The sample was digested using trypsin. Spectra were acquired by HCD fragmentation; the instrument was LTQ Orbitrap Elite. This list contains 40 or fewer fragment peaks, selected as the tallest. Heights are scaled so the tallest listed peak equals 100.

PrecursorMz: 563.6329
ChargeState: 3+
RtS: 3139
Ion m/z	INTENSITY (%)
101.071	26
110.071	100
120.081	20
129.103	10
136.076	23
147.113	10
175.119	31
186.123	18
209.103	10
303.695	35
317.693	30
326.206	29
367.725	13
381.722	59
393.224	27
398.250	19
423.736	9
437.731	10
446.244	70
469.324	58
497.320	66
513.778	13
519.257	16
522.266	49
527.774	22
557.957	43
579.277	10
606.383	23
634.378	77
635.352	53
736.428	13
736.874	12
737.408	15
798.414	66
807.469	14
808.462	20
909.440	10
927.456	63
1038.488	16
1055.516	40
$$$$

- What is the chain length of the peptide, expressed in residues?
  The peptide is 13 residues long.

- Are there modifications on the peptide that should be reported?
  No.

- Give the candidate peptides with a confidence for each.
  RLQVHQEYLEAFR (confident)

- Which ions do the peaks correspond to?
  101.071 → Imm-Q
110.071 → Imm-H
120.081 → Imm-F
136.076 → Imm-Y
175.119 → y1
317.693 → b5^2+
381.722 → b6^2+
393.224 → y3
398.250 → b3
437.731 → b7-NH3^2+
446.244 → b7^2+
469.324 → a4
497.320 → b4
519.257 → b8-NH3^2+
522.266 → y4
527.774 → b8^2+
557.957 → parent-NH3^3+
606.383 → a5
634.378 → b5
635.352 → y5
798.414 → y6
909.440 → y7-H2O
927.456 → y7
1038.488 → y8-NH3
1055.516 → y8

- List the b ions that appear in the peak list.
  b3, b4, b5, b6, b7 and b8.